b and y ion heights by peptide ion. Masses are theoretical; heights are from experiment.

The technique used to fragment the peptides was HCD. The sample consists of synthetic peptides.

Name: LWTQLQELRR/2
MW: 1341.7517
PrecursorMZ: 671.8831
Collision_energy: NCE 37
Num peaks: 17
175.1190 100 y1
300.1707 74 b2
331.2201 7 y2
401.2183 12 b3
444.3041 18 y3
471.7776 10 y7 2+
522.3015 42 y8 2+
529.2769 6 b4
573.3467 7 y4
615.3411 59 y9 2+
642.3610 11 b5
701.4053 17 y5
770.4196 3 b6
814.4894 16 y6
942.5479 11 y7
1043.5956 29 y8
1168.6473 15 b9

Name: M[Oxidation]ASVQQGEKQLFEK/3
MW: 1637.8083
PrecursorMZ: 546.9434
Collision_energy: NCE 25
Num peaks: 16
147.1128 8 y1
219.0798 19 b2
276.1554 4 y2
306.1118 3 b3
396.7343 1 y6 2+
423.2238 4 y3
489.7664 10 y8 2+
536.3079 3 y4
553.7957 12 y9 2+
617.8250 18 y10 2+
664.3665 3 y5
667.3591 22 y11 2+
710.8752 100 y12 2+
746.3937 34 y13 2+
792.4614 3 y6
978.5255 3 y8

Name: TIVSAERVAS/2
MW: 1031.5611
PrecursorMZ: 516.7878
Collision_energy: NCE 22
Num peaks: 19
106.0499 2 y1
177.0870 6 y2
215.1390 84 b2
314.2074 22 b3
379.2138 3 b7 2+
401.2395 4 b4
409.7220 27 y8 2+
428.7480 10 b8 2+
432.2565 3 y4
464.2665 17 b9 2+
466.2640 1 y9 2+
472.2766 1 b5
561.2991 10 y5
632.3362 13 y6
719.3682 55 y7
757.4203 2 b7
818.4366 100 y8
856.4887 7 b8
927.5258 2 b9

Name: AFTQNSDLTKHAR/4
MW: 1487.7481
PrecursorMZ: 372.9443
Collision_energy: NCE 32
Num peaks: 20
175.1190 40 y1
192.1111 12 y3 2+
219.1128 20 b2
246.1561 34 y2
256.1586 7 y4 2+
306.6824 28 y5 2+
320.1605 6 b3
363.2245 32 y6 2+
383.2150 100 y3
420.7379 23 y7 2+
464.2540 26 y8 2+
511.3099 46 y4
521.2755 12 y9 2+
585.3047 2 y10 2+
612.3576 58 y5
635.8286 3 y11 2+
725.4417 16 y6
840.4686 7 y7
927.5007 8 y8
1041.5436 3 y9

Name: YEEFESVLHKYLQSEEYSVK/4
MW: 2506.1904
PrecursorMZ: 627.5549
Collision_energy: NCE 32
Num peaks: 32
147.1128 52 y1
246.1812 19 y2
293.1132 100 b2
333.2133 25 y3
422.1558 20 b3
485.2298 4 y8 2+
496.2766 34 y4
504.2561 5 y12 3+
541.7719 3 y9 2+
541.9507 8 y13 3+
603.9843 15 y15 3+
623.3035 10 y10 2+
625.3192 38 y5
687.3510 35 y11 2+
696.0212 28 y17 3+
739.0355 17 y18 3+
754.3618 26 y6
755.8804 85 y12 2+
782.0496 9 y19 3+
785.2988 5 b6
812.4225 58 y13 2+
841.3938 96 y7
861.9567 23 y14 2+
877.4252 4 b14 2+
905.4727 60 y15 2+
969.4524 37 y8
969.9940 41 y16 2+
1043.5282 26 y17 2+
1082.5364 30 y9
1245.5997 38 y10
1373.6947 22 y11
1510.7537 6 y12

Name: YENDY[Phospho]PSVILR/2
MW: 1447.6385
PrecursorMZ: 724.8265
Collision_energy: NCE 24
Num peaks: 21
175.1190 9 y1
288.2030 12 y2
293.1132 36 b2
401.2871 23 y3
407.1561 13 b3
464.2386 1 y7 2+
500.3555 2 y4
521.7521 5 y8 2+
522.1830 16 b4
578.7736 68 y9 2+
587.3875 3 y5
643.2949 13 y10 2+
684.4403 100 y6
765.2127 19 b5
927.4700 32 y7
1042.4969 26 y8
1048.3660 4 b8
1156.5398 39 y9
1161.4500 2 b9
1274.5341 1 b10
1285.5824 2 y10

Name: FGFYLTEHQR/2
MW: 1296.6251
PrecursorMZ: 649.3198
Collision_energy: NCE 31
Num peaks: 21
175.1190 15 y1
205.0972 20 b2
303.1775 14 y2
335.6670 4 y5 2+
352.1656 46 b3
392.2090 9 y6 2+
440.2365 23 y3
473.7407 24 y7 2+
515.2289 8 b4
547.2749 19 y8 2+
569.2791 23 y4
575.7856 23 y9 2+
628.3130 3 b5
670.3267 100 y5
729.3607 1 b6
783.4108 80 y6
946.4741 56 y7
995.4622 2 b8
1093.5425 9 y8
1123.5208 2 b9
1150.5640 10 y9

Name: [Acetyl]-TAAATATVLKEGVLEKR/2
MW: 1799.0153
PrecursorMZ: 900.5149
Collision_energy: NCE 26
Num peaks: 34
175.1190 47 y1
215.1026 11 b2
286.1397 84 b3
303.2139 61 y2
357.1768 83 b4
432.2565 10 y3
458.2245 40 b5
529.2617 19 b6
545.3406 18 y4
585.8639 5 y10 2+
630.3093 22 b7
636.3877 25 y11 2+
644.4090 6 y5
671.9062 23 y12 2+
701.4304 50 y6
722.4301 37 y13 2+
729.3777 11 b8
757.9487 27 y14 2+
793.4672 30 y15 2+
828.9858 25 y16 2+
830.4730 74 y7
842.4618 11 b9
958.5680 72 y8
1071.6521 100 y9
1099.5994 23 b11
1156.6208 4 b12
1170.7205 40 y10
1255.6892 5 b13
1271.7682 56 y11
1342.8053 35 y12
1443.8529 38 y13
1497.8159 10 b15
1514.8900 12 y14
1625.9109 15 b16

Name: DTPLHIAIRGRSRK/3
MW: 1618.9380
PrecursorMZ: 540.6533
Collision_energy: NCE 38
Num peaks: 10
147.1128 34 y1
217.0819 21 b2
314.1347 8 b3
390.2459 4 y3
472.2990 19 y8 2+
528.8411 43 y9 2+
597.3705 83 y10 2+
603.3685 6 y5
653.9125 36 y11 2+
702.4390 100 y12 2+